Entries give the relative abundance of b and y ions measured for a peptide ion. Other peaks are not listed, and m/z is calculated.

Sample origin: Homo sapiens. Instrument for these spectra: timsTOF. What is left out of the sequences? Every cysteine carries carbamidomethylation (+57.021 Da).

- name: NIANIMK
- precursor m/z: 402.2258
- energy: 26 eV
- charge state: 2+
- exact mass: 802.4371
m/z (Th)	rel. int.	annotation
278.153	1000	y2
299.171	576	b3
413.214	360	b4
505.280	979	y4
526.298	734	b5
576.317	468	y5
657.339	813	b6
689.401	338	y6

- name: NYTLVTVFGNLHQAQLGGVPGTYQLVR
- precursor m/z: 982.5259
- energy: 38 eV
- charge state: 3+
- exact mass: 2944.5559
m/z (Th)	rel. int.	annotation
278.114	276	b2
379.161	281	b3
387.271	243	y3
467.261	579	y8(2+)
492.245	432	b4
515.330	124	y4
516.795	270	y9(2+)
573.817	286	y11(2+)
591.314	300	b5
678.393	265	y5
692.361	508	b6
779.441	192	y6
779.904	495	b14(2+)
791.430	251	b7
836.462	157	y7
843.934	200	b15(2+)
862.466	135	y16(2+)
900.476	200	b16(2+)
919.008	373	y17(2+)
928.986	151	b17(2+)
933.515	1000	y8
938.498	127	b8
957.497	611	b18(2+)
976.029	192	y18(2+)
995.520	119	b9
1004.540	168	y19(2+)
1007.031	343	b19(2+)
1032.584	100	y9
1055.558	262	b20(2+)
1078.074	303	y20(2+)
1089.605	181	y10
1109.563	89	b10
1127.608	262	y21(2+)
1146.627	216	y11
1178.132	354	y22(2+)
1222.647	146	b11
1227.666	365	y23(2+)
1259.711	200	y12
1284.208	143	y24(2+)
1334.732	195	y25(2+)
1336.695	208	b25(2+)
1387.769	157	y13
1558.801	130	b14

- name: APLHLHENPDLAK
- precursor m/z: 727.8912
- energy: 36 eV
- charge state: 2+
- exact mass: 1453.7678
m/z (Th)	rel. int.	annotation
331.234	230	y3
419.240	404	b4
532.324	795	b5
543.314	286	y5
657.357	373	y6
786.399	317	y7
798.426	311	b7
912.469	292	b8
923.458	1000	y8
1036.542	466	y9
1124.548	466	b10
1173.601	273	y10
1237.632	211	b11
1308.670	224	b12
1383.738	428	y12

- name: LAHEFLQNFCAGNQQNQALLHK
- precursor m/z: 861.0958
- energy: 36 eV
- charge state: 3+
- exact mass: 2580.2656
m/z (Th)	rel. int.	annotation
284.172	653	y2
322.187	256	b3
397.256	261	y3
451.230	812	b4
476.272	562	y8(2+)
477.246	722	b8(2+)
510.340	239	y4
540.301	364	y9(2+)
550.780	739	b9(2+)
581.377	284	y5
597.323	580	y10(2+)
598.298	222	b5
625.834	568	y11(2+)
630.795	847	b10(2+)
661.352	847	y12(2+)
666.314	239	b11(2+)
694.824	403	b12(2+)
709.436	500	y6
711.382	284	b6
741.368	392	y13(2+)
814.902	403	y14(2+)
815.875	727	b14(2+)
823.478	477	y7
839.441	142	b7
871.923	528	y15(2+)
935.953	511	y16(2+)
936.926	449	b16(2+)
951.537	256	y8
953.484	591	b8
992.495	1000	y17(2+)
1000.955	580	b17(2+)
1066.029	580	y18(2+)
1079.596	188	y9
1093.016	409	b19(2+)
1100.552	295	b9
1130.550	375	y19(2+)
1193.639	330	y10
1199.079	557	y20(2+)
1218.087	455	b21(2+)
1250.660	438	y11
1260.583	205	b10

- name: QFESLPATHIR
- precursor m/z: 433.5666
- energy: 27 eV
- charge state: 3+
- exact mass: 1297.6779
m/z (Th)	rel. int.	annotation
288.203	245	y2
347.703	950	y6(2+)
404.245	270	y7(2+)
425.262	444	y3
492.209	109	b4
526.310	1000	y4
585.817	354	y10(2+)
597.347	779	y5
694.399	984	y6
702.346	186	b6
807.484	258	y7
894.516	199	y8

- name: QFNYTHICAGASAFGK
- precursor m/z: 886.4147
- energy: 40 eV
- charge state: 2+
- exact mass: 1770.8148
m/z (Th)	rel. int.	annotation
276.134	484	b2
422.240	548	y4
580.309	280	y6
637.330	1000	y7
654.288	408	b5
708.367	325	y8
868.398	350	y9
904.431	293	b7
981.482	382	y10
1118.541	344	y11
1135.499	363	b9
1219.589	325	y12
1421.627	382	b13

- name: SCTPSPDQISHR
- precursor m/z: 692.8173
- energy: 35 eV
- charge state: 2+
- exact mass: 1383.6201
m/z (Th)	rel. int.	annotation
349.118	905	b3
399.210	319	y3
512.294	284	y4
640.353	1000	y5
852.432	396	y7
873.341	629	b8
1036.517	698	y9
1137.565	431	y10

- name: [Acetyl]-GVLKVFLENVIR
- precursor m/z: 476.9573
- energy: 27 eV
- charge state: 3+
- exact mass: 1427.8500
m/z (Th)	rel. int.	annotation
288.203	128	y2
372.224	113	y6(2+)
387.271	247	y3
501.314	1000	y4
539.355	74	b5
571.334	45	b10(2+)
627.876	226	b11(2+)
630.357	669	y5
686.424	161	b6
743.441	423	y6
799.508	97	b7
890.509	126	y7
928.550	59	b8
989.578	65	y8

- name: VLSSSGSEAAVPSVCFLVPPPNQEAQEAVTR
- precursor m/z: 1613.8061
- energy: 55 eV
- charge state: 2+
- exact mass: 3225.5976
m/z (Th)	rel. int.	annotation
276.167	722	y2
575.315	811	y5
747.352	689	b8
774.410	833	y7
818.389	556	b9
889.426	689	b10
988.495	533	b11
1271.648	444	b14
1436.713	1000	y13